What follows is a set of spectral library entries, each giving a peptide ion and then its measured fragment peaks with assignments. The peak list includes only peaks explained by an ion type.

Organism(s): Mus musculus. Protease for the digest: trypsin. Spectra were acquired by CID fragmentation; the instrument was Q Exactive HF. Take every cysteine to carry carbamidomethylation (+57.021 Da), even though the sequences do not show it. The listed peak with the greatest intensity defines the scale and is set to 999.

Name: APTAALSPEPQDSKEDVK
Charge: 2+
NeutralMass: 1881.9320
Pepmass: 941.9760
MZ: [341.18, 361.20, 384.22, 412.22, 490.25, 497.31, 525.30, 612.33, 705.38, 802.38, 819.39, 838.43, 848.92, 1045.53, 1046.51, 1271.61, 1358.65, 1882.94]
int: [29, 18, 14, 48, 14, 18, 85, 127, 22, 17, 13, 19, 12, 35, 15, 57, 72, 999]
ann: ["b4", "y3", "a5", "b5", "y4", "a6", "b6", "b7", "y6", "y7-H2O", "b16(2+)", "b9", "y16-H2O(2+)", "y9", "b11-NH3", "y11", "y12", "precursor"]
Certainty: very strong

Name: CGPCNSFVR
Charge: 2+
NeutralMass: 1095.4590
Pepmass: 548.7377
MZ: [274.19, 315.11, 372.13, 421.26, 508.29, 605.30, 622.33, 765.34, 782.36, 862.39, 879.41, 919.41, 936.43, 1096.46]
int: [32, 52, 30, 110, 232, 77, 397, 109, 490, 107, 999, 29, 302, 194]
ann: ["y2", "b3", "int. PCN", "y3", "y4", "y5-NH3", "y5", "y6-NH3", "y6", "y7-NH3", "y7", "y8-NH3", "y8", "precursor"]
Certainty: very strong

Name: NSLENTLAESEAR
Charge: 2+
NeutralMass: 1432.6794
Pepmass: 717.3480
MZ: [416.22, 426.20, 444.21, 558.25, 591.27, 642.26, 659.30, 662.31, 754.36, 775.39, 826.39, 876.44, 972.46, 990.49, 1101.52, 1119.53]
int: [101, 79, 95, 136, 123, 249, 211, 999, 242, 458, 150, 309, 151, 945, 142, 205]
ann: ["a4", "b4-H2O", "b4", "b5", "y5", "b6-NH3", "b6", "y6", "b7-H2O", "y7", "b8-NH3", "y8", "b9", "y9", "y10-H2O", "y10"]
Certainty: very strong